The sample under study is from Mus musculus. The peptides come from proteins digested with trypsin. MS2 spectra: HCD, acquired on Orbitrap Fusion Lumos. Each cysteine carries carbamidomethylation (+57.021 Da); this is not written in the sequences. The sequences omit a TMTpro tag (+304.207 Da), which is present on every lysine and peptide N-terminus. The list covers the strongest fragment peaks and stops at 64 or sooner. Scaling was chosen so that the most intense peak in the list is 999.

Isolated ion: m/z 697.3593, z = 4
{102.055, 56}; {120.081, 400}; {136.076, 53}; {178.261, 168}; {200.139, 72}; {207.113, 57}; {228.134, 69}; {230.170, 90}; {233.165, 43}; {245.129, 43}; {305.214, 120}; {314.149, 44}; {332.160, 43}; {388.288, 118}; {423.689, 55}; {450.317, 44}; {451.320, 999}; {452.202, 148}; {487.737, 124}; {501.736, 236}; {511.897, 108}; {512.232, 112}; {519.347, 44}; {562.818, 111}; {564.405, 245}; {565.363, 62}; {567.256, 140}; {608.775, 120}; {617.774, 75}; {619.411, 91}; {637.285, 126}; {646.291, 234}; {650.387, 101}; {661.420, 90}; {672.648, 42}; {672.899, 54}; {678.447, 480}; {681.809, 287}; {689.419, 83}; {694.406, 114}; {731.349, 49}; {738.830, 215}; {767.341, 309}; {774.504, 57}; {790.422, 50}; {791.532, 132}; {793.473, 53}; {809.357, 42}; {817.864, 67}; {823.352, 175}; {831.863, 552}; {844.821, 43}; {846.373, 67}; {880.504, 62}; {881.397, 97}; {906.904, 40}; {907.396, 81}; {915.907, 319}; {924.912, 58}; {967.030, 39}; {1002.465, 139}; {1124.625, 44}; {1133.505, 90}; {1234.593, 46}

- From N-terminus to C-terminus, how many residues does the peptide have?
  Number of residues: 20.

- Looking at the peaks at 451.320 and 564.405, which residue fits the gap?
  The gap equals 113.085 and corresponds to leucine or isoleucine (L/I), which has a residue mass of 113.084.

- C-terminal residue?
  K (lysine).

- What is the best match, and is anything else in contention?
  CEHDGVMTGANGEVSFINIK
Confidence in the match: near certain
Not ruled out: none

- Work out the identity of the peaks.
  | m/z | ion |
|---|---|
| 102.055 | imm E |
| 120.081 | imm F |
| 200.139 | internal IN-CO |
| 228.134 | internal IN |
| 305.214 | cleaved tag |
| 423.689 | b4++ |
| 451.320 | y1+ |
| 452.202 | b5++ |
| 501.736 | b6++ |
| 564.405 | y2+ |
| 567.256 | b7++ |
| 608.775 | b8-H2O++ |
| 617.774 | b8++ |
| 637.285 | b9-H2O++ |
| 646.291 | b9++ |
| 661.420 | y3-NH3+ |
| 678.447 | y3+ |
| 681.809 | b10++ |
| 731.349 | b3+ |
| 738.830 | b11++ |
| 767.341 | b12++ |
| 774.504 | y4-NH3+ |
| 791.532 | y4+ |
| 823.352 | b13-NH3++ |
| 831.863 | b13++ |
| 846.373 | b4+ |
| 881.397 | b14++ |
| 915.907 | b15-H2O++ |
| 924.912 | b15++ |
| 1002.465 | b6+ |
| 1133.505 | b7+ |

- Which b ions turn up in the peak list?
  b3, b4, b5, b6, b7, b8, b9, b10, b11, b12, b13, b14 and b15.